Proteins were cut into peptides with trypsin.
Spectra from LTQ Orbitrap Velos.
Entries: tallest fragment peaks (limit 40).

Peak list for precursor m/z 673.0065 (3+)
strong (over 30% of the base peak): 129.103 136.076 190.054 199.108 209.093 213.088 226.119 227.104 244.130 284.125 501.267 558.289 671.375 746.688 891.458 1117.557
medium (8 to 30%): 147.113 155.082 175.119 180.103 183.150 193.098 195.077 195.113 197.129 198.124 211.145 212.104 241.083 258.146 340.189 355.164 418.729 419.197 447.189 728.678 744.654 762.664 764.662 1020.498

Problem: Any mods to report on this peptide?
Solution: Yes, the peptide bears acetylation on the N-terminus and oxidation on M1.

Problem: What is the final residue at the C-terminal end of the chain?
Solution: Lysine [K].

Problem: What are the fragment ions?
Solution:
m/z 129.103: y1-H2O
m/z 136.076: imm Y
m/z 147.113: y1
m/z 190.054: b1
m/z 241.083: b2-CH4SO
m/z 258.146: y2-H2O
m/z 284.125: PEG internal
m/z 340.189: PEL internal
m/z 355.164: PQE internal
m/z 447.189: PEGY internal
m/z 501.267: y4
m/z 558.289: y5
m/z 671.375: y6
m/z 891.458: y8
m/z 1020.498: y9
m/z 1117.557: y10

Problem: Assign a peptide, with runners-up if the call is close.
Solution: [+42.0106]-M[+15.9949]DKKPELPEGYLGPQEK
ID confidence: almost certain, 99%
Other possibilities: none close

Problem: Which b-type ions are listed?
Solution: b1.

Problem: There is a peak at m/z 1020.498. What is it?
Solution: The peak at m/z 1020.498 belongs to y9, i.e. the last 9 residues (EGYLGPQEK), charge 1+.